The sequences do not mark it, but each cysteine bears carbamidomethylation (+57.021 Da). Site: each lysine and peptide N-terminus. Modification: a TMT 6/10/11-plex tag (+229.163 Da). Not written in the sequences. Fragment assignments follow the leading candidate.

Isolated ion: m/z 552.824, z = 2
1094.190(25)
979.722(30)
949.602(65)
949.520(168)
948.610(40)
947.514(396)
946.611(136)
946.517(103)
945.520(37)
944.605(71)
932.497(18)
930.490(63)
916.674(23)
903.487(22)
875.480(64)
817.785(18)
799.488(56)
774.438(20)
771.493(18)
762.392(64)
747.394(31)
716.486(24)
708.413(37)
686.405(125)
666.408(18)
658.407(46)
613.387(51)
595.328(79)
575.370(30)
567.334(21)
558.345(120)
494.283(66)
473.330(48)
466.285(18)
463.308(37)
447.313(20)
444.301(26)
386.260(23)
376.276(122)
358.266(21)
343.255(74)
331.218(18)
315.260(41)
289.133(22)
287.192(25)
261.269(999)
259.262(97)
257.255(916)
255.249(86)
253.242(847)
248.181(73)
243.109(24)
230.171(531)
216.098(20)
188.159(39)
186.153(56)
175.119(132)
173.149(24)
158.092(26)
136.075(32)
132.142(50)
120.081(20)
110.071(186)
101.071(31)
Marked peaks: 175.119 = y1 +R; 762.392 = y6; 343.255 = b1 +I; 444.301 = b2 +T; 558.345 = b3 +N; 686.405 = b4 +Q; 799.488 = b5 +I; 158.092 = y1-NH3; 289.133 = y2-NH3; 315.260 = a1; 658.407 = a4; 771.493 = a5; 101.071 = Imm-Q; 230.171 = intact tag
Assignment: ITNQIMR (prob. 90%)
Chemical formula: C44[13C]4H86N13[15N]O13S; Monoisotopic mass: 1103.6324 Da; From protein: DUF5580 domain-containing protein (MGAL_10B013718, A0A8B6HJE2); Measured neutral mass: 1103.633 Da; Order not fixed by the main ion series: none

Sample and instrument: Material from Mytilus galloprovincialis was analysed. Conditions of this sample: run type: fraction series; material: gills; mixed conditions: control, solvent control (acetone) and TDCPP 10 µg/L at 7 and 28 days; extract: high pH reversed-phase peptide fraction; fraction: fraction 7. The sample was digested using trypsin. Source instrument: LTQ Orbitrap Elite.